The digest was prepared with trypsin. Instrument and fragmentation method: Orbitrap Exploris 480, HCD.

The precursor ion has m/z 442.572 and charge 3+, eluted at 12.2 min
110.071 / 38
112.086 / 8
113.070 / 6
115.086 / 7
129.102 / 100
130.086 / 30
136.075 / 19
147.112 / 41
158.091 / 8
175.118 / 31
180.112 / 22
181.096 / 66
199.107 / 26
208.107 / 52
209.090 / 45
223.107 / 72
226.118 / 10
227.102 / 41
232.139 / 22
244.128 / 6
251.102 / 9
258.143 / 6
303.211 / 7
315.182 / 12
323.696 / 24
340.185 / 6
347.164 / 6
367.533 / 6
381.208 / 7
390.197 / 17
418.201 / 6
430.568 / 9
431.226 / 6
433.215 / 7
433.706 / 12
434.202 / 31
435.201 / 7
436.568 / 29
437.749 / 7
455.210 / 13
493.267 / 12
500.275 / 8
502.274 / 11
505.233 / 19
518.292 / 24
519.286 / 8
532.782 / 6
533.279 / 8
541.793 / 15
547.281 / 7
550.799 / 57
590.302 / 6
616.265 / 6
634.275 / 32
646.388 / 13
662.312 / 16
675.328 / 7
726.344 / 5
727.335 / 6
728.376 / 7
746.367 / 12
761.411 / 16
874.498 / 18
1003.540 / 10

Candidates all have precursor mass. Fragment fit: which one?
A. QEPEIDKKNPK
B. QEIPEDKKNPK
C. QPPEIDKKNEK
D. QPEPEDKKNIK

Option C. b and y ions matched: 2 for A, 2 for B, 14 for C and 6 for D.

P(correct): 99%
Interpreted peaks:
147.112 y1
390.197 y3
518.292 y4
646.388 y5
323.696 y5^2+
761.411 y6
381.208 y6^2+
874.498 y7
437.749 y7^2+
1003.540 y8
502.274 y8^2+
550.799 y9^2+
367.533 y9^3+
226.118 b2
590.302 b10^2+
129.102 y1-H2O
130.086 y1-NH3
258.143 y2-H2O
315.182 y5-NH3^2+
493.267 y8-H2O^2+
541.793 y9-H2O^2+
208.107 b2-H2O
209.090 b2-NH3
434.202 b4-H2O
547.281 b5-H2O
662.312 b6-H2O
436.568 p-H2O^3+
199.107 int(PE-CO)
227.102 int(PE)
244.128 int(DK)
340.185 int(PEI)
455.210 int(PEID)